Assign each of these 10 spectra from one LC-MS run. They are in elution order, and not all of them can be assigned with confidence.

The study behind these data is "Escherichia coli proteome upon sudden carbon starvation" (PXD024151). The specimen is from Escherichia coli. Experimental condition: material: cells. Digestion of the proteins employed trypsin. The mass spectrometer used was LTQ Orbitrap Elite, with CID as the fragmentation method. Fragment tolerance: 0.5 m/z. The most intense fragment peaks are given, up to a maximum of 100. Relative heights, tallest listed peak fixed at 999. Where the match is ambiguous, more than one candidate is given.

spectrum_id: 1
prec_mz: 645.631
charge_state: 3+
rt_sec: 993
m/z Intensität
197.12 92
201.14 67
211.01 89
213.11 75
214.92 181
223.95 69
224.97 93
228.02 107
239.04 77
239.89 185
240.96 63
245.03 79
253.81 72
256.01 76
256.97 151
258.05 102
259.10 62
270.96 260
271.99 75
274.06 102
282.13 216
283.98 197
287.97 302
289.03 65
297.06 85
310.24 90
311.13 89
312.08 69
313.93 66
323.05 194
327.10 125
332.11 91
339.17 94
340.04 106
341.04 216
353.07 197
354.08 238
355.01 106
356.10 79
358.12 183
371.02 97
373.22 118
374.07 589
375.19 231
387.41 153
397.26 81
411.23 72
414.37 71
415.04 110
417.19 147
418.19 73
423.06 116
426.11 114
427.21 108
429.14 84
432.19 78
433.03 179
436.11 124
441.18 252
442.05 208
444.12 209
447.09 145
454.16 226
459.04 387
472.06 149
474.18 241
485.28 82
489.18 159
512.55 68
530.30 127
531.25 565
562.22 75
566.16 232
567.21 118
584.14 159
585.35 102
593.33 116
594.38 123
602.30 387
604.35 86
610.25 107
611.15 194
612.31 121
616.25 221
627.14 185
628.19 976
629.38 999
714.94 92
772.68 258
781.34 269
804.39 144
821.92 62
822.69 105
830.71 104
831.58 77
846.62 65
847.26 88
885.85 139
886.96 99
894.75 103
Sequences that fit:
1. EISEDDDRRSQDDVQK, probability 0.98
Chemical formula: C75H123N25O35; Matched intensity: 15%; Organism: Escherichia coli
Peak identities: y3 at 374.07; y4 at 489.18; y5 at 604.35; b4 at 459.04; b7 at 804.39; b10²⁺ at 602.30; b13²⁺ at 781.34; b4-H2O at 441.18; b14-H2O²⁺ at 821.92

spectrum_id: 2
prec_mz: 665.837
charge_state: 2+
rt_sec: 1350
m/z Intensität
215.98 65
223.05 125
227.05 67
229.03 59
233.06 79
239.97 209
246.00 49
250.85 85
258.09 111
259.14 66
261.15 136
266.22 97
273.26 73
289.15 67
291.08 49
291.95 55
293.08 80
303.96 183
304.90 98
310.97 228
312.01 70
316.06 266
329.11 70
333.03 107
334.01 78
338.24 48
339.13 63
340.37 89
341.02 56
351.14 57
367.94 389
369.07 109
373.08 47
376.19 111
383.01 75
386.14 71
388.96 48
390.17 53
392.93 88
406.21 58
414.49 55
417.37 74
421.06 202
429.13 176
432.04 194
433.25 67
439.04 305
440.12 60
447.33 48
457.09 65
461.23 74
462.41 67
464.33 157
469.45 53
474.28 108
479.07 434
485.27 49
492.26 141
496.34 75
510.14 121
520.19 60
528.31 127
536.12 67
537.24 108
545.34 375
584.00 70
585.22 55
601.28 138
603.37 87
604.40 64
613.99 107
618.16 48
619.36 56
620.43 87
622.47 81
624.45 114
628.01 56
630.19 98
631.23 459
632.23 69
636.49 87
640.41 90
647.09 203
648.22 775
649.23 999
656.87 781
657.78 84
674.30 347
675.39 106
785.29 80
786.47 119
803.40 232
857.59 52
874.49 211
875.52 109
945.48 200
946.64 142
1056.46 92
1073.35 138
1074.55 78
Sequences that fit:
1. EQQAAEELREK, probability 0.99
Chemical formula: C54H91N17O22; Matched intensity: 35%; Organism: Escherichia coli
Peak identities: y3 at 432.04; y4 at 545.34; y5 at 674.30; y6 at 803.40; y7 at 874.49; y8 at 945.48; y9 at 1073.35; y9²⁺ at 537.24; y10²⁺ at 601.28; b2 at 258.09; b3 at 386.14; b4 at 457.09; y9-NH3 at 1056.46; b2-H2O at 239.97; b3-H2O at 367.94; b4-H2O at 439.04; b5-H2O at 510.14; a4 at 429.13; b7 or y6-NH3 at 786.47; parent-H2O²⁺ at 656.87; y5+i at 675.39; y7+i at 875.52; y8+i at 946.64; y9+i at 1074.55

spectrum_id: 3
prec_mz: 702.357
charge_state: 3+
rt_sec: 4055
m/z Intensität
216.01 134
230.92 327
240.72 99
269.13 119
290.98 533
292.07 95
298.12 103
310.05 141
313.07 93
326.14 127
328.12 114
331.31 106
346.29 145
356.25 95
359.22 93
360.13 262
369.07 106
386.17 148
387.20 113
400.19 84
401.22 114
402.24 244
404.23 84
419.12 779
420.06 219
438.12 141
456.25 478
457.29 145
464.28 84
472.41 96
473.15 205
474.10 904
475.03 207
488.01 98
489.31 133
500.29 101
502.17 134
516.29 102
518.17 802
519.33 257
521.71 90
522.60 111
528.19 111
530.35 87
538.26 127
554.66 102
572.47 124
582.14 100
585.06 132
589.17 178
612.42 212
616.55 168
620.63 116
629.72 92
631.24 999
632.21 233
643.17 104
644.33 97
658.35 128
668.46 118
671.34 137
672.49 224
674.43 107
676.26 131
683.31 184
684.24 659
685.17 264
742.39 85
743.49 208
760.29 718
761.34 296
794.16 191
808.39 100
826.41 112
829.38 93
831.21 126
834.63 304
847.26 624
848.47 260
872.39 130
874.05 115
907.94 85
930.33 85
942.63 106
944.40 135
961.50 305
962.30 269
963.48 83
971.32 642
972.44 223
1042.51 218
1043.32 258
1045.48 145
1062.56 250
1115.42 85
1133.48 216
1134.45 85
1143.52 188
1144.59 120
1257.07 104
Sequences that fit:
1. M[+15.9949]FEINPVNNRIQDLTER, probability 0.45
Peak identities: y4 at 518.17; y10²⁺ at 629.72; b7 at 847.26; b8 at 961.50; b9²⁺ at 538.26; b10²⁺ at 616.55; y4+i at 519.33

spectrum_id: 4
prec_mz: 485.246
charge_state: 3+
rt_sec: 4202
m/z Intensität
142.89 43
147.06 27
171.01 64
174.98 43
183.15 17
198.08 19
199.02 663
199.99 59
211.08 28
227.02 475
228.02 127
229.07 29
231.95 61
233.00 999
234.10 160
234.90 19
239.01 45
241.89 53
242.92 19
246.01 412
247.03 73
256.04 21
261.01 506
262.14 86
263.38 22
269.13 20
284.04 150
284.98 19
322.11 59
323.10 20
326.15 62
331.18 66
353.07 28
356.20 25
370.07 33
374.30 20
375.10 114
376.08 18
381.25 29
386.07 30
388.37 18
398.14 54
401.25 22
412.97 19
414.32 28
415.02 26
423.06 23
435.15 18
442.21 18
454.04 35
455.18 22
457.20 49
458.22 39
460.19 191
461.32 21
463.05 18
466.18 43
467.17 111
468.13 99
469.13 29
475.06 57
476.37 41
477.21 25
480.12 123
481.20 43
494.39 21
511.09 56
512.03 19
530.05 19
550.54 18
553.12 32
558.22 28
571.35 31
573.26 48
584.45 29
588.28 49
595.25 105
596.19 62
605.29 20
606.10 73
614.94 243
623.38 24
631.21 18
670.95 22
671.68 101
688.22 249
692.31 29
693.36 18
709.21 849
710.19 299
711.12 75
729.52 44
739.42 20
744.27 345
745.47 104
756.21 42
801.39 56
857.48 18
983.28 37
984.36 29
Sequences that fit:
1. IFGNC[+57.0215]TTIATNNK, probability 0.80
Peak identities: y1 at 147.06; y3 at 375.10; y7²⁺ at 381.25; a2 at 233.00; y2 or b2 at 261.01; y3+i at 376.08

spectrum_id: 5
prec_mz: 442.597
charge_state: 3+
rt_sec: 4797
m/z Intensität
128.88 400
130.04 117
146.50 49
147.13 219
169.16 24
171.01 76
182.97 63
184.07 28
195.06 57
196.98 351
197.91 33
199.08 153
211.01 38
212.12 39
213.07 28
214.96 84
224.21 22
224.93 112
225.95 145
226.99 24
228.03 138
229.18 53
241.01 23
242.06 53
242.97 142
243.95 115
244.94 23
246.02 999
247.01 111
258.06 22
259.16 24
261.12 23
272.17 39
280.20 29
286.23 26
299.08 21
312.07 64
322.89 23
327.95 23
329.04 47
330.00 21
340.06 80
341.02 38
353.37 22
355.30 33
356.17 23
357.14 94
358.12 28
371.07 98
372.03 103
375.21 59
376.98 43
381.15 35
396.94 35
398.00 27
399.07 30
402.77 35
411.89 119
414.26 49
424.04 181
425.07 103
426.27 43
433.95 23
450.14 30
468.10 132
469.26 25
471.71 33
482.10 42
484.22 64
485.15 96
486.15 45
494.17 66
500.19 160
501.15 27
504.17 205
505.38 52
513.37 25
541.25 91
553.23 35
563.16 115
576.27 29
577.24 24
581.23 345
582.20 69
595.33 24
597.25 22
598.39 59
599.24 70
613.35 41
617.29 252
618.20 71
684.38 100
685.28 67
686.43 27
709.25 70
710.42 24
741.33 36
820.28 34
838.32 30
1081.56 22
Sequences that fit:
1. [-17.0265]-QIDKIKLEEVK, probability 0.99
Chemical formula: C60H104N14O19; Matched intensity: 49%; Organism: Escherichia coli
Peak identities: y1 at 147.13; y2 at 246.02; y3 at 375.21; y4 at 504.17; y5 at 617.29; b2 at 224.93; b3 at 340.06; b4 at 468.10; b5 at 581.23; b6 at 709.25; b7²⁺ at 411.89; b9²⁺ at 541.25; y1-H2O at 128.88; y2-H2O at 228.03; y3-H2O at 357.14; b5-H2O at 563.16; a2 at 196.98; b4+i at 469.26; b5+i at 582.20; y5+i at 618.20; b6+i at 710.42

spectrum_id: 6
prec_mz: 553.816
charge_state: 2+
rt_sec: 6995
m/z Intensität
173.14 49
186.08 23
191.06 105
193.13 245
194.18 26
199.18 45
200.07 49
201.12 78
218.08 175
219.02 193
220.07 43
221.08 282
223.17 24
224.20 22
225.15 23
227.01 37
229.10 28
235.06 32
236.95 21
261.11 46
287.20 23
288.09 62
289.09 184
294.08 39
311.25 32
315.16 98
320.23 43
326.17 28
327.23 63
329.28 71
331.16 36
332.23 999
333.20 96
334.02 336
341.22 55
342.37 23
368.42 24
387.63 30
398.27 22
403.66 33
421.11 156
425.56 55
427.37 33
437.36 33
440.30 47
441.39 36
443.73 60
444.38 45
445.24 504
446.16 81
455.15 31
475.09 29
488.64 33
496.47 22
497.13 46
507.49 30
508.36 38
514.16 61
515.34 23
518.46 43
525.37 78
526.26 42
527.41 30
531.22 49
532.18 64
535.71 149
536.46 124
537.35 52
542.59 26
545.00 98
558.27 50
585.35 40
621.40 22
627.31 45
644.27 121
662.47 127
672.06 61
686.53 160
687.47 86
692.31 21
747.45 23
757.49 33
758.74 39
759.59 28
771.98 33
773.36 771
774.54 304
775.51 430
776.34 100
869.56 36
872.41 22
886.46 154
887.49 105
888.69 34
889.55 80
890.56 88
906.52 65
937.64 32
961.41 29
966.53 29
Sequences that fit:
1. GYLSQLLNAK, probability 0.99
Chemical formula: C50H83N13O15; Matched intensity: 62%; Organism: Escherichia coli
Peak identities: y2 at 218.08; y3 at 332.23; y4 at 445.24; y5 at 558.27; y6 at 686.53; y7 at 773.36; y8 at 886.46; b2 at 221.08; b3 at 334.02; b4 at 421.11; b6 at 662.47; b7 at 775.51; b8 at 889.55; y2-NH3 at 201.12; y3-NH3 at 315.16; b5-H2O at 531.22; b5-NH3 at 532.18; b6-H2O at 644.27; b8-NH3 at 872.41; a2 at 193.13; parent-H2O²⁺ at 545.00; y4+i at 446.16; y6+i at 687.47; y7+i at 774.54; b7+i at 776.34; y8+i at 887.49

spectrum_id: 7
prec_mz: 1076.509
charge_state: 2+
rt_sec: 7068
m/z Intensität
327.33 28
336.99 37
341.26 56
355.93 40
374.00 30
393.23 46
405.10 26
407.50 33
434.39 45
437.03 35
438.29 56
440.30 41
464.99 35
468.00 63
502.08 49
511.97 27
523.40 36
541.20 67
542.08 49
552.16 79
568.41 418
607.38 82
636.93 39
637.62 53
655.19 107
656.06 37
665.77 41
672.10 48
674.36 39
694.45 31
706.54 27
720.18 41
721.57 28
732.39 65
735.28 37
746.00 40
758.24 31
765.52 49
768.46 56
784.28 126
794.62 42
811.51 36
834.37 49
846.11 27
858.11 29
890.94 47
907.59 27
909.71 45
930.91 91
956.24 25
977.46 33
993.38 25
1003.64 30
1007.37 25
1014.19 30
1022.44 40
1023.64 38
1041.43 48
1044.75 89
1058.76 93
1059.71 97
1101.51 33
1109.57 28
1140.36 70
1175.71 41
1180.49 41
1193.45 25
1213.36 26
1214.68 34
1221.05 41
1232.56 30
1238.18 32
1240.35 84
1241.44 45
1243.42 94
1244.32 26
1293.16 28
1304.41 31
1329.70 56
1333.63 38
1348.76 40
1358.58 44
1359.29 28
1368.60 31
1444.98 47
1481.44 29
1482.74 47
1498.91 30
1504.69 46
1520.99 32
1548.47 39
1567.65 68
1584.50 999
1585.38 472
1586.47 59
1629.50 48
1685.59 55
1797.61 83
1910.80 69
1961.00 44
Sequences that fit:
1. IQINVPEDNDMVLGM[+15.9949]YER, probability 0.70
2. IQINVPEDNDM[+15.9949]VLGMYER, probability 0.25
The fragments leave the site open.
Organism: Escherichia coli
Peak identities (top candidate): y6 at 784.28; y10 at 1243.42; y11 at 1358.58; y13 at 1584.50; y15 at 1797.61; y16 at 1910.80; b5 at 568.41; b12 at 1368.60; b15 at 1685.59; b3-H2O at 336.99; y10+i at 1244.32; y13+i at 1585.38

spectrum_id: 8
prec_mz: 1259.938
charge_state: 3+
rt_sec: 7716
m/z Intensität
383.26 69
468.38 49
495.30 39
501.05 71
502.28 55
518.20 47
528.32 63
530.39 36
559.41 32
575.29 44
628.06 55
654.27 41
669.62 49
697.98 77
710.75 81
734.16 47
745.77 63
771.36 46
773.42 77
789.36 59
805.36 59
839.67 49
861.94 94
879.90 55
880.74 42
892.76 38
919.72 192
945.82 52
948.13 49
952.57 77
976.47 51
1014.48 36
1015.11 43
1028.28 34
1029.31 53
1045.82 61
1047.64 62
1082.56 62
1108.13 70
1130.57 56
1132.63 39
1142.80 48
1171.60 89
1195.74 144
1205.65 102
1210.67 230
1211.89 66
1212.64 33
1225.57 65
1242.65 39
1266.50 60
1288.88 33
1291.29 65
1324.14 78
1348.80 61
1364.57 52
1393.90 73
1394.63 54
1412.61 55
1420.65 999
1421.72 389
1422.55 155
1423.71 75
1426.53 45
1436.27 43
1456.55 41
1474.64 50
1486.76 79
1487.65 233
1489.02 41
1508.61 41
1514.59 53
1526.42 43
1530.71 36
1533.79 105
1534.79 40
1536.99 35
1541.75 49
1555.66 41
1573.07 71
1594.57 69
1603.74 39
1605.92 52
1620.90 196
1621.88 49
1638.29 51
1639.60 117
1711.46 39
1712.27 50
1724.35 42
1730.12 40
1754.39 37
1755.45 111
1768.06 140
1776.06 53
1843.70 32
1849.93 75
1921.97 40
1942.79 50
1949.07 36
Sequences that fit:
1. GAAGTQYDDSNM[+15.9949]GQNKVGLSFSLPIYQGGMVNSQVK, probability 0.90
Chemical formula: C161H253N45O56S2; Matched intensity: 40%; Organism: Escherichia coli
Peak identities: y5 at 575.29; y7 at 805.36; y9 at 919.72; y10 at 1047.64; y11 at 1210.67; y13 at 1420.65; y13²⁺ at 710.75; y14 at 1533.79; y15 at 1620.90; y16 at 1768.06; b14 at 1412.61; b29²⁺ at 1487.65; b6-H2O at 468.38; b13-H2O at 1266.50; b14-H2O at 1394.63; b15-H2O at 1508.61; y13+i at 1421.72; y14+i at 1534.79; y15+i at 1621.88

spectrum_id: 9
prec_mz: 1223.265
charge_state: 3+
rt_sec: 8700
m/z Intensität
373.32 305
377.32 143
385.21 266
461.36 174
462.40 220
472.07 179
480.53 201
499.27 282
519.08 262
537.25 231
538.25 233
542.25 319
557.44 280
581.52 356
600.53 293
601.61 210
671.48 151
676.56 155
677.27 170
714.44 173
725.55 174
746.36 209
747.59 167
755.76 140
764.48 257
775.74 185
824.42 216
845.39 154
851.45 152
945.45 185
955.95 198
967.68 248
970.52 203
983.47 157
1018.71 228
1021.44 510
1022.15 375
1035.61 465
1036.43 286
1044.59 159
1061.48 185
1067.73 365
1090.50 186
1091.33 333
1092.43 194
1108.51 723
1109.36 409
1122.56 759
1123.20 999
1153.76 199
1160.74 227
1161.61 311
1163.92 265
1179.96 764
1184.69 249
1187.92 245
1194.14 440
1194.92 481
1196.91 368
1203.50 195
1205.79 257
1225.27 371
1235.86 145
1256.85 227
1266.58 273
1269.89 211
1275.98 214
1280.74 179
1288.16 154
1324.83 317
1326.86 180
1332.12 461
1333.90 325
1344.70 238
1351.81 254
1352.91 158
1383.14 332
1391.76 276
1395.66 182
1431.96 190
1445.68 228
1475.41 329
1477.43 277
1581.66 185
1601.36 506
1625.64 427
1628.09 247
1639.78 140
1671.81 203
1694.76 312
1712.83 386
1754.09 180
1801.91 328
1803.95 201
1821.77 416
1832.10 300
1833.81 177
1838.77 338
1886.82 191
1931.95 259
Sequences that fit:
1. EIAAGNTDLSSRTEQQASALEETAASM[+15.9949]EQLTATVK, probability 0.90
Chemical formula: C149H251N43O62S; Matched intensity: 16%; Organism: Escherichia coli
Peak identities: y5 at 519.08; y10 at 1123.20; y11 at 1194.14; y26²⁺ at 1391.76; y33²⁺ at 1712.83; y34³⁺ at 1179.96; b16²⁺ at 851.45; b20²⁺ at 1022.15; b31²⁺ at 1625.64; y14-H2O at 1477.43

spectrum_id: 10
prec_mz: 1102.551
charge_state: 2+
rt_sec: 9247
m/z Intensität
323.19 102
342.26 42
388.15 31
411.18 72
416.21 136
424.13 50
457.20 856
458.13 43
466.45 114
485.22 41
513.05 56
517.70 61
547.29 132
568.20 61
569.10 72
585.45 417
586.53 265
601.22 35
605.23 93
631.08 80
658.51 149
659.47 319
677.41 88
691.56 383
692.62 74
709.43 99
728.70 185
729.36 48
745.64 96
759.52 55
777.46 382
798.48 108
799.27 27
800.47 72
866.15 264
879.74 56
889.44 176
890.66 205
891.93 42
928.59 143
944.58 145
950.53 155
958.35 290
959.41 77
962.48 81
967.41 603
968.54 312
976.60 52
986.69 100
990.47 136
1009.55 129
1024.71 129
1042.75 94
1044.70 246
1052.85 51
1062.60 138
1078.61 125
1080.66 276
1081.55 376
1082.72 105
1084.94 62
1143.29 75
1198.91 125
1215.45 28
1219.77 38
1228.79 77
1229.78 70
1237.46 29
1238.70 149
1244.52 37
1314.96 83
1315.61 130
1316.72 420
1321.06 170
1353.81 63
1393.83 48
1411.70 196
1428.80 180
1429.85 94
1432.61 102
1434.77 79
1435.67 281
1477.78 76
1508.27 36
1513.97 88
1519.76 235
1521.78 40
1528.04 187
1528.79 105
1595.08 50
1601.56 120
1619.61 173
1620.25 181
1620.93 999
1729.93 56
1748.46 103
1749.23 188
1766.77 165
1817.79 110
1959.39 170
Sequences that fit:
1. [-17.0265]-QSPFSFVLSFNPADVQPNAR, probability 0.99
Chemical formula: C101H146N26O30; Matched intensity: 39%; Organism: Escherichia coli
Peak identities: y4 at 457.20; y5 at 585.45; y9 at 967.41; y10 at 1081.55; y11 at 1228.79; y12 at 1315.61; y12²⁺ at 658.51; y13 at 1428.80; y14 at 1528.04; b6 at 677.41; b8 at 889.44; b9 at 976.60; b11 at 1237.46; b15 at 1619.61; y3-H2O at 342.26; y5-NH3 at 568.20; y9-NH3 at 950.53; y13-NH3 at 1411.70; b5-NH3 at 513.05; b6-H2O at 659.47; b7-NH3 at 759.52; b9-H2O at 958.35; b11-H2O at 1219.77; b12-H2O at 1316.72; b16-H2O at 1729.93; y4+i at 458.13; y9+i at 968.54; y10+i at 1082.72; y11+i at 1229.78; y13+i at 1429.85